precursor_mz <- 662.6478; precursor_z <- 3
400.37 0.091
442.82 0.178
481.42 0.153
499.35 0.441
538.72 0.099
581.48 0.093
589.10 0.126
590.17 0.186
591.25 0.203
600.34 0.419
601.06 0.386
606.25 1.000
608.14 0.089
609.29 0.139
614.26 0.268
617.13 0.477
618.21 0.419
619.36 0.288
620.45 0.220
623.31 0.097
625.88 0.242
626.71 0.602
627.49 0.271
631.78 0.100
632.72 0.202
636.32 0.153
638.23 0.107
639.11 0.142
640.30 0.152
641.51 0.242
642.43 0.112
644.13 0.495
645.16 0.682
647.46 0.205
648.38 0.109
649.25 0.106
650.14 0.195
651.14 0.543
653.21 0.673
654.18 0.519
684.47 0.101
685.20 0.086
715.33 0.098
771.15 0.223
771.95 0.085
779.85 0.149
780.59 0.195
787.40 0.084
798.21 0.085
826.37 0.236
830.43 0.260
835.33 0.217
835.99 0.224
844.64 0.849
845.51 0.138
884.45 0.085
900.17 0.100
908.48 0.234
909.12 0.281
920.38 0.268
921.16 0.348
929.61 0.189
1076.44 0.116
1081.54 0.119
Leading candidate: GIKEETEWEHKPEMDK, near certain
Modifications: none
Calculated mass: 1984.9200 Da
Share of listed intensity explained: 21%
Cleavages seen: 8 of 15
From protein: Ribosome production factor 1 (RPF1, P38805)
Position in protein: 273-288
Protein's organism: Saccharomyces cerevisiae
Observed mass: 1984.922 Da
Marked peaks: 600.34 = y9^2; 606.25 = y14^3; 640.30 = b6-H2O; 684.47 = b11^2; 715.33 = y11^2; 779.85 = y12^2; 787.40 = b7; 844.64 = y13^2; 884.45 = y7; 908.48 = y14^2; 920.38 = b15^2

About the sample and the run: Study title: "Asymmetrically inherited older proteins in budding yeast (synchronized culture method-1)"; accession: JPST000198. The sample comes from Saccharomyces cerevisiae. Sample details: material: daughter cells; treatment: alpha-factor synchronization; time: one cell cycle after G1 release; fraction: fraction 5. Digestion was done with trypsin. The instrument in this experiment was LTQ Orbitrap. Fragment m/z values are accurate only to about 0.5.